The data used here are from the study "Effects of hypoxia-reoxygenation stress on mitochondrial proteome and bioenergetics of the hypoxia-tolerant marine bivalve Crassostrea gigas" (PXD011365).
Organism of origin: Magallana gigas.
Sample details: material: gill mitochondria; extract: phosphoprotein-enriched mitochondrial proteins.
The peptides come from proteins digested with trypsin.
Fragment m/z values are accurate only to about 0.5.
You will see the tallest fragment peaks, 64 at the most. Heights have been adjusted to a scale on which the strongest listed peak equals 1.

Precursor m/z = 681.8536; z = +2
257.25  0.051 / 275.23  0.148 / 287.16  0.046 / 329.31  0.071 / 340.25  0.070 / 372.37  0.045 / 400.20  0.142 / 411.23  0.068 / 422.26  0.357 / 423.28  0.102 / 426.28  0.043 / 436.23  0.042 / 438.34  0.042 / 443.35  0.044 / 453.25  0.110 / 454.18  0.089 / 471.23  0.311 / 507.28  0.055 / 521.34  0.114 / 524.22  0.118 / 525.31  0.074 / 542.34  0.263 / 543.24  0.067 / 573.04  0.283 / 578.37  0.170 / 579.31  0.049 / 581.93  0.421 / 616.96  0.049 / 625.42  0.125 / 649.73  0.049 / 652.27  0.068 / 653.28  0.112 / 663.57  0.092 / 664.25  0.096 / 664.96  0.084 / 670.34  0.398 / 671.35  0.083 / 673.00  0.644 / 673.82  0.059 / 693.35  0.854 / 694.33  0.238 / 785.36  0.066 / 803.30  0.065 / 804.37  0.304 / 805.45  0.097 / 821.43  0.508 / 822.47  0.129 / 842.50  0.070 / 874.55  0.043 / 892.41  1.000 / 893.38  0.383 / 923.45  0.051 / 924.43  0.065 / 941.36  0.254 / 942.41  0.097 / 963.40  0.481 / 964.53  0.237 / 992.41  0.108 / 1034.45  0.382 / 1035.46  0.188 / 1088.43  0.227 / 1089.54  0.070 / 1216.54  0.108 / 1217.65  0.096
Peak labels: y2+ = 275.23, y3+ = 422.26, y4+ = 521.34, y5+ = 578.37, y6+ = 693.35, y7+ = 821.43, y7++ = 411.23, y8+ = 892.41, y9+ = 963.40, y10+ = 1034.45, y11++ = 581.93, y12++ = 625.42, b3+ = 329.31, b4+ = 400.20, b5+ = 471.23, b6+ = 542.34, b7+ = 670.34, b8+ = 785.36, b9+ = 842.50, b10+ = 941.36, b11+ = 1088.43, b12+ = 1216.54, y2-H2O+ = 257.25, y7-H2O+ = 803.30, y7-NH3+ = 804.37, y8-H2O+ = 874.55, b5-H2O+ = 453.25, b6-H2O+ = 524.22, b7-H2O+ = 652.27, b7-NH3+ = 653.28, b10-H2O+ = 923.45, b10-NH3+ = 924.43, a5+ = 443.35, precursor-H2O++ = 673.00, y3+ 13C = 423.28, b6+ 13C = 543.24, y5+ 13C = 579.31, b7+ 13C = 671.35, y6+ 13C = 694.33, y7-NH3+ 13C = 805.45, y7+ 13C = 822.47, y8+ 13C = 893.38, b10+ 13C = 942.41, y9+ 13C = 964.53, y10+ 13C = 1035.46, b11+ 13C = 1089.54, b12+ 13C = 1217.65
Best candidate: LSQAAAQDGVFQK
Certainty: 99%
Modified residues: none; Theoretical neutral mass: 1361.6939 Da; Precursor error: -0.9 ppm; Matched intensity: 88%; Bond coverage: 12 of 12; Measured neutral mass: 1361.693 Da